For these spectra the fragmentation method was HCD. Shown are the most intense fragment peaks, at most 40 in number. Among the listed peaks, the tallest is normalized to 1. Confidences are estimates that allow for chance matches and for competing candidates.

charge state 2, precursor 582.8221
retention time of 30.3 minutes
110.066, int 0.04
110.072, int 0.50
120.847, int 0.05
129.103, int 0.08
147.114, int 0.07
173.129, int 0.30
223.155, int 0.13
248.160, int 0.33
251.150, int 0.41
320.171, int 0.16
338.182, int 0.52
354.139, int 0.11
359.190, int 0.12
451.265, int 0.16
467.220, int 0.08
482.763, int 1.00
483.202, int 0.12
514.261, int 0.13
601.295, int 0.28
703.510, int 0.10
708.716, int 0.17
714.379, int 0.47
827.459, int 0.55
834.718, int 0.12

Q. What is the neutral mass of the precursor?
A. 1163.630 Da, from (m/z − 1.00728) × 2.

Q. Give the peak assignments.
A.
147.11  y1 +K
248.16  y2 +T
514.26  y4 +HE
601.30  y5 +S
714.38  y6 +L
827.46  y7 +L
482.76  y8(2+) +H
338.18  b3 +SLH
451.27  b4 +L
129.10  y1-H2O
359.19  y3-H2O
320.17  b3-H2O
173.13  a2
223.16  internal-LH-CO
251.15  internal-LH
354.14  internal-SHE
110.07  imm. H

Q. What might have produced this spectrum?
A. SLHLLSHETK
Certainty: very strong

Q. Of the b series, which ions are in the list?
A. b3 and b4.

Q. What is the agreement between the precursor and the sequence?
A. Expected m/z 582.8222; deviation -0.2 ppm.

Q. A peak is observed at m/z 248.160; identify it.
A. Peak at m/z 248.160, assigned y2: the last 2 residues (TK), charge 1+.